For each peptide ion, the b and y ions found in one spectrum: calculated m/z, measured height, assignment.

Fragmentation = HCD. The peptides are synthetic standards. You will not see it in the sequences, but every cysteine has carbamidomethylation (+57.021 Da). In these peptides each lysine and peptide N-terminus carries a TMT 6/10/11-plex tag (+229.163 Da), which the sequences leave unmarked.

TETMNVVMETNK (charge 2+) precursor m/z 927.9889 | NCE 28
ion 905.460: 100 (b6)
ion 851.449: 79 (y5)
ion 950.518: 79 (y6)
ion 460.260: 74 (b2)
ion 591.366: 70 (y3)
ion 806.392: 65 (b5)
ion 1004.528: 63 (b7)
ion 376.276: 54 (y1)
ion 561.308: 48 (b3)
ion 490.319: 43 (y2)
ion 720.409: 43 (y4)
ion 331.218: 37 (b1)
ion 692.349: 32 (b4)
ion 1163.629: 23 (y8)
ion 1264.611: 23 (b9)
ion 1135.569: 17 (b8)
ion 1049.586: 15 (y7)
ion 1294.670: 13 (y9)
ion 1395.717: 11 (y10)
ion 1524.760: 9 (y11)
ion 1365.659: 6 (b10)
ion 1479.702: 5 (b11)

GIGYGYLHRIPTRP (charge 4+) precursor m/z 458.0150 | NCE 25
ion 605.346: 100 (y10++)
ion 457.297: 75 (b3)
ion 495.304: 51 (y8++)
ion 438.762: 35 (y7++)
ion 576.835: 24 (y9++)
ion 403.900: 18 (y10+++)
ion 677.382: 18 (b5)
ion 620.361: 12 (b4)
ion 384.893: 10 (y9+++)
ion 400.276: 10 (b2)
ion 470.272: 10 (y4)
ion 840.445: 8 (b6)
ion 370.232: 6 (y6++)
ion 416.235: 6 (b9+++)
ion 453.929: 6 (b10+++)
ion 686.878: 6 (y11++)
ion 330.538: 4 (y8+++)
ion 623.848: 4 (b9++)
ion 715.389: 2 (y12++)
ion 953.529: 2 (b7)

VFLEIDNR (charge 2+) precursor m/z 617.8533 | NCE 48
ion 289.162: 100 (y2)
ion 329.239: 43 (b1)
ion 476.307: 38 (b2)
ion 175.119: 36 (y1)
ion 589.391: 19 (b3)
ion 718.434: 16 (b4)
ion 517.273: 6 (y4)
ion 404.189: 3 (y3)
ion 906.468: 3 (y7)
ion 646.315: 2 (y5)
ion 759.400: 2 (y6)
ion 946.545: 2 (b6)

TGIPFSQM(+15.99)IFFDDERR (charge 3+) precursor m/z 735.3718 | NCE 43
ion 501.323: 100 (b3)
ion 388.239: 35 (b2)
ion 175.119: 34 (y1)
ion 230.635: 17 (y3++)
ion 288.148: 13 (y4++)
ion 745.445: 12 (b5)
ion 331.218: 11 (b1)
ion 166.114: 10 (y2++)
ion 832.477: 6 (b6)
ion 419.196: 5 (y6++)
ion 492.730: 4 (y7++)
ion 575.290: 4 (y4)
ion 960.535: 4 (b7)
ion 345.662: 2 (y5++)
ion 549.272: 2 (y8++)
ion 598.376: 2 (b4)
ion 690.317: 1 (y5)

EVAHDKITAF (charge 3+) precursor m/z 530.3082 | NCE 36
ion 529.318: 100 (b3)
ion 391.206: 92 (b5++)
ion 569.835: 33 (b6++)
ion 458.281: 30 (b2)
ion 333.692: 26 (b4++)
ion 781.404: 15 (b5)
ion 359.213: 12 (b1)
ion 923.540: 12 (y6)
ion 166.086: 11 (y1)
ion 626.377: 9 (b7++)
ion 712.419: 6 (b9++)
ion 808.513: 6 (y5)
ion 666.377: 5 (b4)
ion 676.901: 5 (b8++)
ion 237.123: 4 (y2)
ion 1060.599: 2 (y7)